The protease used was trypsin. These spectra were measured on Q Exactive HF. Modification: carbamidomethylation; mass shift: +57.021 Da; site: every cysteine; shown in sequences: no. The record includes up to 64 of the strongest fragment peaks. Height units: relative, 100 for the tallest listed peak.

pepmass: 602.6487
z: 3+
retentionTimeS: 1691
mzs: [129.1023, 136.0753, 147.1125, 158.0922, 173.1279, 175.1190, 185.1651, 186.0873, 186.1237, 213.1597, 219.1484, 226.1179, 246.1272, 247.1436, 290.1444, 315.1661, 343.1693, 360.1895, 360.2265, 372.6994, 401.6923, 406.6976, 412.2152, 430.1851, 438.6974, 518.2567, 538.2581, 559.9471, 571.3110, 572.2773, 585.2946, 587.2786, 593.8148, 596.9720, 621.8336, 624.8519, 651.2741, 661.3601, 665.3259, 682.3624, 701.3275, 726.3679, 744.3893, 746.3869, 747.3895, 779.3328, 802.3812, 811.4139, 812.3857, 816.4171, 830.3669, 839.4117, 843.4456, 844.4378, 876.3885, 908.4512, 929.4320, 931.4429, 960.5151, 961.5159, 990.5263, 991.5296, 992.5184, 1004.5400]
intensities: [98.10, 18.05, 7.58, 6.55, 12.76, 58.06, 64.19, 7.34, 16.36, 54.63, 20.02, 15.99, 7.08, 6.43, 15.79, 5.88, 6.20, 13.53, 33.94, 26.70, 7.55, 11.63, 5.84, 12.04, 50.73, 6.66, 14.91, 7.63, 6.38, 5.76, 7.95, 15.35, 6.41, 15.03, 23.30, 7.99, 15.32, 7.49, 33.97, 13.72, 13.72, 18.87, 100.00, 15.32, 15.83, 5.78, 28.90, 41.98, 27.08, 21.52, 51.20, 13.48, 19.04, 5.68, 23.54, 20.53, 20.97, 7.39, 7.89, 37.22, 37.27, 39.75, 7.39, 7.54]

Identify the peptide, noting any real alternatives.
KPEHQGLTLHFVEDR
Probability: 99%

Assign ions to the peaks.
175.12 y1
290.14 y2
518.26 y4
665.33 y5
802.38 y6
401.69 y6^2+
593.81 y10^2+
726.37 y12^2+
839.41 y14^2+
559.95 y14^3+
1004.54 b9
571.31 b10^2+
816.42 b14^2+
158.09 y1-NH3
585.29 y10-NH3^2+
596.97 p-NH3^3+